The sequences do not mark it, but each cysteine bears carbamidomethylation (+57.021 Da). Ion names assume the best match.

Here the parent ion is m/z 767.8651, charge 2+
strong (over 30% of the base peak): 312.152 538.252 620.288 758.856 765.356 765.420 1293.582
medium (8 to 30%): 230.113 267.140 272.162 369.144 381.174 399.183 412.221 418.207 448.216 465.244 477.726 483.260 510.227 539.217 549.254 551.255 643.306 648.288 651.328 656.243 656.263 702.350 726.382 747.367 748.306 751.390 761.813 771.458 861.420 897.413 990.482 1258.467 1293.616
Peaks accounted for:
  549.254 y(5)
  620.288 y(6)
  861.420 y(8)
  990.482 y(9)
  1293.582 y(12)
  551.255 y(10)-18^2
  312.152 b(3)-17
  399.183 b(4)-17
  758.856 parent-18^2
  272.162 int(LAS)
Proposed sequence: QLSSEEQLASDEAK (90%)
Modifications: none | Error: -0.1 ppm | Explained intensity: 36% | Cleavages seen: 5 of 13 | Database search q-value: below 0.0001 | Neutral mass: 1533.716 Da

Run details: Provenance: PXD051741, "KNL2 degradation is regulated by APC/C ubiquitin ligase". Organism of origin: Arabidopsis thaliana. Recorded for this sample: extract: IgG bead affinity purification, in-gel tryptic digest. The sample was digested using trypsin. Instrument | maXis.